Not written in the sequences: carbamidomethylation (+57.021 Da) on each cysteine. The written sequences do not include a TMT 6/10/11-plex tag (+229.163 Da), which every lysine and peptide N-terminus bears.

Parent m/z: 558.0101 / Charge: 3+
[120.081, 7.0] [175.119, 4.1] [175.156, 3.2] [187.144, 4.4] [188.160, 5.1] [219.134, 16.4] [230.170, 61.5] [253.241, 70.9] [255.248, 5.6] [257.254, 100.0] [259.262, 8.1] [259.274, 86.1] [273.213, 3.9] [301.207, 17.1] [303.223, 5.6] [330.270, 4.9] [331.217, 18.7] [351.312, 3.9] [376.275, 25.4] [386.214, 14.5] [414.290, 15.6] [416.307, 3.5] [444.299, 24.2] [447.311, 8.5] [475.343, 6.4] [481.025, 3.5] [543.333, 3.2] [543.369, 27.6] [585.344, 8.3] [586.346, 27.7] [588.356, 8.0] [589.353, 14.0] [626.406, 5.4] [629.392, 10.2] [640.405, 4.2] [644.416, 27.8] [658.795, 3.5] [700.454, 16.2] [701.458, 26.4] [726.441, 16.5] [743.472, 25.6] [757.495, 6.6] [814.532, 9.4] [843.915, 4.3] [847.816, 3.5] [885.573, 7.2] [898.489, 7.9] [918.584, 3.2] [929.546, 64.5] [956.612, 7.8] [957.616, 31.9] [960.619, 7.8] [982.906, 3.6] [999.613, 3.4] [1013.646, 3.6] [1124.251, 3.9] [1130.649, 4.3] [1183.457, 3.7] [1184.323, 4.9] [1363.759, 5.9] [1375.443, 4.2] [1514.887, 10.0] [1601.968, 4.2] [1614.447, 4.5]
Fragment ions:
| m/z | ion |
|---|---|
| 376.28 | y1 |
| 743.47 | y4 |
| 331.22 | b1 |
| 444.30 | b2 |
| 543.37 | b3 |
| 644.42 | b4 |
| 757.50 | b5 |
| 929.55 | b7 |
| 629.39 | y3-NH3 |
| 726.44 | y4-NH3 |
| 898.49 | y6-NH3 |
| 626.41 | b4-H2O |
| 303.22 | a1 |
| 416.31 | a2 |
| 230.17 | whole tag |
Candidates, best first:
1. TIVTIGDPNRK | high
Precursor error: -0.0 ppm | Explained intensity: 34% | Cleavages seen: 7 of 10 | Source protein: non-specific serine/threonine protein kinase (MGAL_10B034159, A0A8B6E2E6) | Position in protein: 237-247 | Taxon: Mytilus galloprovincialis

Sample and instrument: Biological source: Mytilus galloprovincialis. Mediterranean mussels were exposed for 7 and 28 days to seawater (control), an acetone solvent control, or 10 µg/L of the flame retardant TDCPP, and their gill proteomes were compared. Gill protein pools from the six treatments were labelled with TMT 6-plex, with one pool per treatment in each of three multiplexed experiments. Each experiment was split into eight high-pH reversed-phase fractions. Sample details: run type: fraction series; material: gills; mixed conditions: control, solvent control (acetone) and TDCPP 10 µg/L at 7 and 28 days; extract: high pH reversed-phase peptide fraction; fraction: fraction 7. The enzyme used for digestion was trypsin. MS instrument: LTQ Orbitrap Elite.